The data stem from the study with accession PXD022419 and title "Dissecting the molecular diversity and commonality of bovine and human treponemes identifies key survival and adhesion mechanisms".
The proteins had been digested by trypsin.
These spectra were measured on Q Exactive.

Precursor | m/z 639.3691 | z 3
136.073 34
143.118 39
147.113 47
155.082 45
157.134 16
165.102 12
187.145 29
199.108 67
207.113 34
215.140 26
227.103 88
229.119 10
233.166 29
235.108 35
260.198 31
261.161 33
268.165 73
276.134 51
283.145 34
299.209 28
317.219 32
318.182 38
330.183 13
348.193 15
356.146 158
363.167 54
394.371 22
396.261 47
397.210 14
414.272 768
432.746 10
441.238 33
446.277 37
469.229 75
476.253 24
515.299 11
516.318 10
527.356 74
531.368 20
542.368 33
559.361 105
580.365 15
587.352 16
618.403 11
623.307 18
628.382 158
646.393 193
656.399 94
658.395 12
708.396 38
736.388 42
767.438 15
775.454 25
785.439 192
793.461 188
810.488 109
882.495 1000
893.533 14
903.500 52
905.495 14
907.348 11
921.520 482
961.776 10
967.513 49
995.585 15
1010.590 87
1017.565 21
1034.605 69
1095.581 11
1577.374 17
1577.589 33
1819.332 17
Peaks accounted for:
- y1+, 147.113
- int PG, 155.082
- int PE-CO, 199.108
- int SF-CO, 207.113
- int PE, 227.103
- int IF-CO, 233.166
- int SF, 235.108
- y2+, 260.198
- int IF, 261.161
- int IPG, 268.165
- int FQ, 276.134
- b3+, 299.209
- y3+, 317.219
- int GIF, 318.182
- int FLS-H2O, 330.183
- int FLS, 348.193
- int PEE, 356.146
- int SFQ, 363.167
- y4-H2O+, 396.261
- int EIPG, 397.210
- y4+, 414.272
- y8-H2O++, 432.746
- b4+, 446.277
- int IPEE, 469.229
- int LSFQ, 476.253
- y5+, 527.356
- a5+, 531.368
- b5+, 559.361
- int PEEIPG, 623.307
- b6-H2O+, 628.382
- b6+, 646.393
- y6+, 656.399
- y7-H2O+, 767.438
- b7-H2O+, 775.454
- y7+, 785.439
- b7+, 793.461
- y8+, 882.495
- b8+, 921.520
- y9+, 995.585
- b9+, 1034.605
Interpretation: KGIFLSFQIPEEIPGLK (very high, 99%)
Elemental formula: C92H146N20O24 | Calculated monoisotopic mass: 1915.0819 Da | Explained intensity: 83% | Measured neutral mass: 1915.085 Da